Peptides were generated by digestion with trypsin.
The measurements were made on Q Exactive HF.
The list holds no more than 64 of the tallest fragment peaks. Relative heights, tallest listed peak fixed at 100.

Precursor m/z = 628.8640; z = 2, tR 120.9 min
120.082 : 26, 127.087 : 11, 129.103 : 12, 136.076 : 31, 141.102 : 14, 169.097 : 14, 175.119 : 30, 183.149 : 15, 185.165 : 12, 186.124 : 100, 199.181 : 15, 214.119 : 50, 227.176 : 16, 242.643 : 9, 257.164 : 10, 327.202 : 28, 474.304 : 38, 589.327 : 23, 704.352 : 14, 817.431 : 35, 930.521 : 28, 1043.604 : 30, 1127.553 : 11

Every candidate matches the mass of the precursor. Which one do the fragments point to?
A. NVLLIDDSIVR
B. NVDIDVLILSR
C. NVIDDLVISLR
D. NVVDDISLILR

NVLLIDDSIVR, listed as A. A count of matched b and y ions gives 9 for A, 3 for B, 5 for C and 3 for D.

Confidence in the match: 0.99
Peak labels:
175.119 → y1
186.124 → a2
199.181 → int. LL-CO
214.119 → b2
227.176 → int. LL
257.164 → y2-NH3
327.202 → b3
474.304 → y4
589.327 → y5
704.352 → y6
817.431 → y7
930.521 → y8
1043.604 → y9